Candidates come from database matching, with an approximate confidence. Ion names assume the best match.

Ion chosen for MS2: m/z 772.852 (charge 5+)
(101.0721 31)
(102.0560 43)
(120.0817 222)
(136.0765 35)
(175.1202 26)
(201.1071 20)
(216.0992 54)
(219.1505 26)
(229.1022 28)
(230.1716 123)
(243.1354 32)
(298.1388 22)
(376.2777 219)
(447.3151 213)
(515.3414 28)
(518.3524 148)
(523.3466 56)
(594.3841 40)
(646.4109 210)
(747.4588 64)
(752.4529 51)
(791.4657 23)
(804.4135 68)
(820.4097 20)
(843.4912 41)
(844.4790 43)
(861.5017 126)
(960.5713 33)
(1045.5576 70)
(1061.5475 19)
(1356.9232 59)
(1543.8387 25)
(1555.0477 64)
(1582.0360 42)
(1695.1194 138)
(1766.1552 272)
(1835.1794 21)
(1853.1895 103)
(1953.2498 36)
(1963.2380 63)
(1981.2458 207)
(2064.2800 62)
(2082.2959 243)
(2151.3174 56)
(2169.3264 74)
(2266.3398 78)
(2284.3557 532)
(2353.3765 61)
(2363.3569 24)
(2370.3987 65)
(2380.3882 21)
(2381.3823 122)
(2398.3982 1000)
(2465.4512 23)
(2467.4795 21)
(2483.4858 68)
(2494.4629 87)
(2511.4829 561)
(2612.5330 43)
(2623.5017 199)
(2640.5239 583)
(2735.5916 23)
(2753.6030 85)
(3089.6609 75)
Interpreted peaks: 376.2777 [y1 +K[TMT6plex]], 447.3151 [y2 +A], 518.3524 [y3 +A], 646.4109 [y5 +GA], 747.4588 [y6 +T], 861.5017 [y7 +N], 960.5713 [y8 +V], 1356.9232 [b6], 1582.0360 [b9 +PGA], 1695.1194 [b10 +I], 1766.1552 [b11 +A], 1853.1895 [b12 +S], 1981.2458 [b13 +Q], 2082.2959 [b14 +T], 2169.3264 [b15 +S], 2284.3557 [b16 +D], 2398.3982 [b17 +N], 2511.4829 [b18 +L], 2640.5239 [b19 +E], 2753.6030 [b20 +L], 843.4912 [y7-H2O], 844.4790 [y7-NH3], 1835.1794 [b12-H2O], 1963.2380 [b13-H2O], 2064.2800 [b14-H2O], 2151.3174 [b15-H2O], 2266.3398 [b16-H2O], 2380.3882 [b17-H2O], 2381.3823 [b17-NH3], 2494.4629 [b18-NH3], 2623.5017 [b19-NH3], 2735.5916 [b20-H2O], 1953.2498 [a13], 2370.3987 [a17], 2483.4858 [a18], 2612.5330 [a19], 216.0992 [internal-SQ], 243.1354 [internal-LE], 101.0721 [immonium Q], 102.0560 [immonium E], 120.0817 [immonium F], 230.1716 [cleaved tag]
Likeliest peptide: [TMT6plex]-ILK[TMT6plex]GEK[TMT6plex]PGAIASQTSDNLELFVNTGAAAK[TMT6plex] - 0.99
Molecular formula: C161[13C]16H295N39[15N]4O51 | Calculated mass: 3859.2230 Da | Explained intensity: 89% | Bond coverage: 20 of 28 | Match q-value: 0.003 | Residues the ladder does not order: I1-K6, P7-A9, G25-A26

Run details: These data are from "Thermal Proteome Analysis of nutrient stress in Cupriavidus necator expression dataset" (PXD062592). Organism(s): Cupriavidus necator H16. Recorded for this sample: strain: H16; material: cells. Digestion protease: trypsin. Which instrument? Q Exactive. Where isotope peaks gave a fragment's charge, it was converted to its singly charged m/z.